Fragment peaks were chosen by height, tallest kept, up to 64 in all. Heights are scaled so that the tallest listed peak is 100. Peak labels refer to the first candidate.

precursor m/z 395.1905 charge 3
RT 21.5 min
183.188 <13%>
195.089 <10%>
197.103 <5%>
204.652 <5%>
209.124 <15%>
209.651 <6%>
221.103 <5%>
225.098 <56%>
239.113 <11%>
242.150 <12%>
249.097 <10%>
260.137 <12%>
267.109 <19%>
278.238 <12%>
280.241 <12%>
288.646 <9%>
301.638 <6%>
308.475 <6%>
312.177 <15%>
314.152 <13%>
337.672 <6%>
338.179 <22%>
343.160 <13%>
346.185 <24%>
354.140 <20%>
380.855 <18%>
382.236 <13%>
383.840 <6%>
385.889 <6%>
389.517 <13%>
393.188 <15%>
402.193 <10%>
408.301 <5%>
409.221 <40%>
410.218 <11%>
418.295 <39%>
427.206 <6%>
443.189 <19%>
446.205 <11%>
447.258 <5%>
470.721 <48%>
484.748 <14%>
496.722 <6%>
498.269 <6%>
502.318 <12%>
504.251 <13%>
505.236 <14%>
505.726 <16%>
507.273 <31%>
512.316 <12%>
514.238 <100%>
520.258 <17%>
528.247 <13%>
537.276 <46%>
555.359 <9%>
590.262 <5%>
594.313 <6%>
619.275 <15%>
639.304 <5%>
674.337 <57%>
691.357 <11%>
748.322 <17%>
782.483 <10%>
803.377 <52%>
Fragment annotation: 197.103 (internal-SH-CO); 225.098 (internal-SH); 239.113 (internal-HE-CO); 249.097 (internal-HE-H2O); 267.109 (internal-HE); 314.152 (y7^3); 337.672 (y5^2); 338.179 (y2); 343.160 (y8^3); 354.140 (internal-SHE); 389.517 (p-NH3^3); 393.188 (y6-H2O^2); 402.193 (y6^2); 409.221 (y3); 470.721 (y7^2); 505.726 (y8-NH3^2); 514.238 (y8^2); 537.276 (y4); 674.337 (y5); 803.377 (y6)
Candidates: {"[Carbamyl]-LSHEHQAYR": "very strong"}
Calculated monoisotopic mass: 1182.5530 Da; Precursor error: -2.8 ppm; Matched intensity: 52%; Bond coverage: 7 of 8; Protein match: Bis(5'-nucleosyl)-tetraphosphatase [asymmetrical] (NUDT2, P50583); Location: 107-115; Stretches of unproven order: Y8-R9

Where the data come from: This one is from Homo sapiens. Experimental condition: strain: BT-474; material: cultured breast cancer cells; extract: full proteome, hydrophilic strong anion exchange fractionation; fraction: 9. The digestion used trypsin. The spectra were recorded with HCD fragmentation.